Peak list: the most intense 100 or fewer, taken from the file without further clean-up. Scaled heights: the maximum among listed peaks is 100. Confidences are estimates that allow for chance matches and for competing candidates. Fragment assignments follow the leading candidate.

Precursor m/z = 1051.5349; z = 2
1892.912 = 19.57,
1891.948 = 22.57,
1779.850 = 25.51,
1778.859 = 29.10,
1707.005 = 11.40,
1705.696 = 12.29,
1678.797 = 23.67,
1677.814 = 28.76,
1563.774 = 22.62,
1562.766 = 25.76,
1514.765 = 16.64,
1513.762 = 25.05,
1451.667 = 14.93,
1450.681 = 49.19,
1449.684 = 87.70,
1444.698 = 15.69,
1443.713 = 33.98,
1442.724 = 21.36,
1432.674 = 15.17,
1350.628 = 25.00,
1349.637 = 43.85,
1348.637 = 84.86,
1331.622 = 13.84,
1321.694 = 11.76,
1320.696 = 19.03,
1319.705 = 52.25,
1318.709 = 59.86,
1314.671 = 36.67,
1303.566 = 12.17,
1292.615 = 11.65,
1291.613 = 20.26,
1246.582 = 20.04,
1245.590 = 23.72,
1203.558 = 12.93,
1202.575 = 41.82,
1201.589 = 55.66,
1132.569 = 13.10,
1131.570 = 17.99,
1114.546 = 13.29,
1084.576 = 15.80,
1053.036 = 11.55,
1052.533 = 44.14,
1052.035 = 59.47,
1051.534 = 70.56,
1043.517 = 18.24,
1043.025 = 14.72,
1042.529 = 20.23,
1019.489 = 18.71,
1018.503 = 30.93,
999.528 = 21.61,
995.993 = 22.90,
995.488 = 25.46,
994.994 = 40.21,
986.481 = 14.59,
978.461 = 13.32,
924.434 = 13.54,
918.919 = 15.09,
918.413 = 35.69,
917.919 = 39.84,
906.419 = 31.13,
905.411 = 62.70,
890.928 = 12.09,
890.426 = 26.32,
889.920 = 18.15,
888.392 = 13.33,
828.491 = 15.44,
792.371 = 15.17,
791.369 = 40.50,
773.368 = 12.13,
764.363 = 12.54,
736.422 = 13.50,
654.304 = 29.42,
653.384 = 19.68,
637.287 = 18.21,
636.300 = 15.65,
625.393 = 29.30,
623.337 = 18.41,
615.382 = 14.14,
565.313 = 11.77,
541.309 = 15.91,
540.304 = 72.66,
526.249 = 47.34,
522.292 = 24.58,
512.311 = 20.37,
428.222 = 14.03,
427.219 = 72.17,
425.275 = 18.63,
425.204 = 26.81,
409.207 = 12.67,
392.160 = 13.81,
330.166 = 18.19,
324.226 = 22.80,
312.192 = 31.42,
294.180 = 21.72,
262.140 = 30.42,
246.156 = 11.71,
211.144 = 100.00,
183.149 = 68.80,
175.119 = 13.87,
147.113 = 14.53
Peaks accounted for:
147.113: y1+ +K
262.140: y2+ +D
425.204: y3+ +Y
526.249: y4+ +T
654.304: y5+ +Q
791.369: y6+ +H
905.411: y7+ +N
1018.503: y8+ +I
1131.570: y9+ +L
1291.613: y10+ +C[Carbamidomethyl]
1348.637: y11+ +G
1449.684: y12+ +T
1562.766: y13+ +L
1677.814: y14+ +D
1778.859: y15+ +T
889.920: y15++
1891.948: y16+ +L
994.994: y17++ +P
211.144: b2+ +LP
324.226: b3+ +L
425.275: b4+ +T
540.304: b5+ +D
653.384: b6+ +L
1084.576: b10+
978.461: b17++
636.300: y5-H2O+
637.287: y5-NH3+
773.368: y6-H2O+
888.392: y7-NH3+
1114.546: y9-NH3+
1331.622: y11-NH3+
1432.674: y12-NH3+
986.481: y17-NH3++
522.292: b5-H2O+
736.422: b7-H2O+
183.149: a2+
512.311: a5+
625.393: a6+
1042.529: p-H2O++
1051.534: p++
294.180: internal PLT-H2O
312.192: internal PLT
330.166: internal LTD
427.219: internal PLTD
428.222: internal PLTD 13C
541.309: b5+ 13C
792.371: y6+ 13C
890.426: y15++ 13C
890.928: y15++ 13C2
906.419: y7+ 13C
995.488: y17++ 13C
995.993: y17++ 13C2
1043.025: p-H2O++ 13C
1043.517: p-H2O++ 13C2
1052.035: p++ 13C
1052.533: p++ 13C2
1053.036: p++ 13C3
1132.569: y9+ 13C
1292.615: y10+ 13C
1450.681: y12+ 13C
1563.774: y13+ 13C
1779.850: y15+ 13C
Shortlist: {"LPLTDLTGC[Carbamidomethyl]LINHQTYDK": "secure"}
Modifications: carbamidomethylation on C9
Molecular formula: C92H148N24O30S
Monoisotopic mass: 2101.0514 Da
Mass error: +1.8 ppm
Matched intensity: 68%
Cleavages seen: 17 of 17
Order not shown by the fragments: none
Likely interfering peptide: FSVQQAQISDSGTYFVVAR, 2+, precursor 1052.03. Ions: y1+ 175.119, y2+ 246.156, y9+ 999.528, y11+ 1201.589, y12+ 1314.671, b13+ 1349.637, y13+ 1442.724, y14+ 1513.762

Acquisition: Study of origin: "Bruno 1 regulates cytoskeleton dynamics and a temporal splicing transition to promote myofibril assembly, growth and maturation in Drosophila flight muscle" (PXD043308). Taxonomy: Drosophila melanogaster. Conditions of this sample: material: flight muscle. The digesting enzyme was trypsin. Instrument and fragmentation method: Q Exactive HF, HCD.